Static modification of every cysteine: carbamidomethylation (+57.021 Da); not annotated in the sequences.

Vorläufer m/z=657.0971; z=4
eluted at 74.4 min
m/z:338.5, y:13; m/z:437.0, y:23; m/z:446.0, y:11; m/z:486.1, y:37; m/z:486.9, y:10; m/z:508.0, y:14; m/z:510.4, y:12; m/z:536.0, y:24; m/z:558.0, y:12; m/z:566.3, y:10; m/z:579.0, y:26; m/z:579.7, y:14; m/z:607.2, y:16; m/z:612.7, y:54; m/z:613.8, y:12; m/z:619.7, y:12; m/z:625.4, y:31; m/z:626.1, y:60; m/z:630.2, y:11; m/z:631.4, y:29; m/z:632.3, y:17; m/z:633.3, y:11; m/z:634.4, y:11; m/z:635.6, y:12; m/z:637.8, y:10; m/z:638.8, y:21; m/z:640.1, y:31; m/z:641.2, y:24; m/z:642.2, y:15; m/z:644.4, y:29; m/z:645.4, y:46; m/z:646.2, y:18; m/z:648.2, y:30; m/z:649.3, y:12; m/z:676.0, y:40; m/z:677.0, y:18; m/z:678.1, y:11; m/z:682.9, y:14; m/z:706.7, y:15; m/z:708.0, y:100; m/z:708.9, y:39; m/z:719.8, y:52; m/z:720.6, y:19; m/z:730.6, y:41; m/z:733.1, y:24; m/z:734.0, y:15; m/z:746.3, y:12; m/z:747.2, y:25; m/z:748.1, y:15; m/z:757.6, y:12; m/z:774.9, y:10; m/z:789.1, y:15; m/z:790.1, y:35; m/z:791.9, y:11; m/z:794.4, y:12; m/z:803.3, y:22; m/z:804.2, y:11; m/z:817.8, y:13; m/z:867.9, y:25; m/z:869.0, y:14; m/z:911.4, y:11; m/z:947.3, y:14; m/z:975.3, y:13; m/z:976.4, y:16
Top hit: IKEDPSLKPILEEIETGGPAAMMR - 99%
PTMs: none; Calculated mass: 2624.3554 Da; Share of listed intensity explained: 29%; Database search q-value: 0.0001; Observed mass: 2624.359 Da
Annotated peaks:
b16+++	612.7
b21+++	730.6
y6	676.0
b4	486.1
y8	790.1
y5	579.0
b15++	867.9
y7	733.1
y3	437.0
b14++	803.3
y6 iso1	677.0
y7 iso1	734.0
y4	508.0
b18++	975.3
b4 iso1	486.9

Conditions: Cleaved with trypsin. The peptide ions were fragmented by CID. Fragment m/z values are accurate only to about 0.5.